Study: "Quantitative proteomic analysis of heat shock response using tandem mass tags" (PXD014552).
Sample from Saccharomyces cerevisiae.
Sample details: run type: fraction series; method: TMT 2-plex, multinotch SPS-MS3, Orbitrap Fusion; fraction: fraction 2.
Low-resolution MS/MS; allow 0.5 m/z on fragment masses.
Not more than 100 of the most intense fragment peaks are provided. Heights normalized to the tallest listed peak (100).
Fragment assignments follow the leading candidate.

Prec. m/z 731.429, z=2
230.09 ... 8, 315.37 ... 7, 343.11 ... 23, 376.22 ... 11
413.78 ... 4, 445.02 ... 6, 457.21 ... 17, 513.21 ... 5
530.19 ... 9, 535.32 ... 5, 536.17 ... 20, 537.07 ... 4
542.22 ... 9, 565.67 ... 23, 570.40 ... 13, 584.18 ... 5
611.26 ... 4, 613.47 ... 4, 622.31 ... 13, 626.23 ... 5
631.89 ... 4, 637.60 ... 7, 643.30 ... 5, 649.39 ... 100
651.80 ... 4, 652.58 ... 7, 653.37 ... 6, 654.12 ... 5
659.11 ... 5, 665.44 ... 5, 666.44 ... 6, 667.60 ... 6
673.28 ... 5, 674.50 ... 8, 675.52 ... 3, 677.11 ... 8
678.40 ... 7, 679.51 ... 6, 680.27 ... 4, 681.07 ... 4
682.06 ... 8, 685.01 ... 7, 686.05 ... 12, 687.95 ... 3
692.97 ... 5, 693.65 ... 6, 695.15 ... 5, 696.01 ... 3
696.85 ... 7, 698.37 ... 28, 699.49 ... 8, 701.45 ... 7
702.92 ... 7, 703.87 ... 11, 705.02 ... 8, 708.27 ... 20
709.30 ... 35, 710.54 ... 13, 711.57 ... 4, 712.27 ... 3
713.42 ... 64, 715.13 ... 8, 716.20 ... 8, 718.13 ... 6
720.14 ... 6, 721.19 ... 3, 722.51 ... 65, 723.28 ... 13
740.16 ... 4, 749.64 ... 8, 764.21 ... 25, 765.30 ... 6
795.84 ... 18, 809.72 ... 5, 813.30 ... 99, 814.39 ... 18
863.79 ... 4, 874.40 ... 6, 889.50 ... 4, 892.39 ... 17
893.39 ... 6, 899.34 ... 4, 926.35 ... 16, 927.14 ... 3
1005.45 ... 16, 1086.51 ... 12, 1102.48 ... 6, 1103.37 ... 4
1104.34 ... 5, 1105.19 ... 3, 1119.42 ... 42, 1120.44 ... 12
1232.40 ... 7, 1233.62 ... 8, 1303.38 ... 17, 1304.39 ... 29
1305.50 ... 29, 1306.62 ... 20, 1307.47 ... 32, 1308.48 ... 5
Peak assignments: y(1) 376.22; y(2) 536.17; y(3) 649.39; y(4) 764.21; y(5) 892.39; y(6) 1005.45; y(7) 1119.42; b(1) 343.11; b(2) 457.21; b(3) 570.40; b(4) 698.37; b(5) 813.30; b(6) 926.35; b(7) 1086.51; y(5)-18 874.40; y(7)-17 1102.48; a(3) 542.22; precursor-18^2 722.51; y(2) iso1 537.07; b(4) iso1 699.49; y(4) iso1 765.30; b(5) iso1 814.39; y(5) iso1 893.39; y(7)-17 iso1 1103.37; y(7) iso1 1120.44
Matches: {"[TMT6plex]-INLQDIC[Carbamidomethyl]K[TMT6plex]": "99%"}
Calculated monoisotopic mass: 1460.8427 Da | Explained intensity: 46% | Backbone bonds with an ion: 7 of 7 | Protein match: Guanine nucleotide-binding protein alpha-1 subunit (GPA1, P08539) | Species: Saccharomyces cerevisiae | Neutral mass: 1460.843 Da | Residues whose order the peaks leave open: none